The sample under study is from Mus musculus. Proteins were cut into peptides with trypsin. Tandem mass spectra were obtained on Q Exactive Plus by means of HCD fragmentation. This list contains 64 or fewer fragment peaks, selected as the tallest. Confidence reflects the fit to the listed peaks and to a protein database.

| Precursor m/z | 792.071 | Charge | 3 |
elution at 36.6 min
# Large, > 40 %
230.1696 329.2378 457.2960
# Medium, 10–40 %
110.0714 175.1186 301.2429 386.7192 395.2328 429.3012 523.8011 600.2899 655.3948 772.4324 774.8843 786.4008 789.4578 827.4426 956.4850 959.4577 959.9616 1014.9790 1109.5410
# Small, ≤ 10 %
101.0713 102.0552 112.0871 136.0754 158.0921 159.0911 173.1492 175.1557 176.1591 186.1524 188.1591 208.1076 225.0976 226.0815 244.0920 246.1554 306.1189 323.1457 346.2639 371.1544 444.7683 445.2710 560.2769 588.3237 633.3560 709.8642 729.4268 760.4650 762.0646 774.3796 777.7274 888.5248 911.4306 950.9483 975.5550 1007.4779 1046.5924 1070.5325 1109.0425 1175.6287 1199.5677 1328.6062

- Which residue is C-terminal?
  R, arginine.

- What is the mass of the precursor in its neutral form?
  It comes to 2373.191 Da, via (m/z − 1.00728) × 3.

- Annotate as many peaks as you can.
  intact tag = 230.17, b(2)+ = 457.30, b(1)+ = 329.24, a(1)+ = 301.24, y(4)+ = 789.46, y(15)++ isotope = 959.96, y(4)-NH3+ = 772.43, y(1)+ = 175.12, b(6)+ = 827.44, y(4)++ = 395.23, y(7)++ = 523.80, y(15)++ = 959.46, y(16)-NH3++ = 1014.98, b(7)+ = 956.49, parent-NH3+++ = 786.40, b(4)+ = 655.39, a(2)+ = 429.30, y(4)-NH3++ = 386.72, y(11)++ isotope = 774.88, y(10)++ = 709.86, immonium E = 102.06, y(6)+ = 975.56, y(7)+ = 1046.59, y(8)++ = 588.32, y(11)++ = 774.38, int PTGD = 371.15, int EN = 244.09, immonium Q = 101.07, int EN-H2O = 226.08, b(8)+ = 1070.53, b(9)+ = 1199.57, y(8)+ = 1175.63, y(15)-NH3++ = 950.95, y(5)+ = 888.52, immonium R-NH3 = 112.09, b(10)+ = 1328.61, y(5)++ = 444.77, y(1)-NH3+ = 158.09

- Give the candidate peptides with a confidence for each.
  [+229.1629]-VQPTGDENEEASVPC[+57.0215]K[+229.1629]R, 0.99

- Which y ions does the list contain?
  y1, y4, y5, y6, y7, y8, y10, y11 and y15.

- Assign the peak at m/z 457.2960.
  m/z 457.2960, ion b(2)+, the first 2 residues (VQ), charge 1+.

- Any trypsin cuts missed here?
  The peptide has 1, after K16.

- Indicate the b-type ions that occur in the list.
  b1, b2, b4, b6, b7, b8, b9 and b10.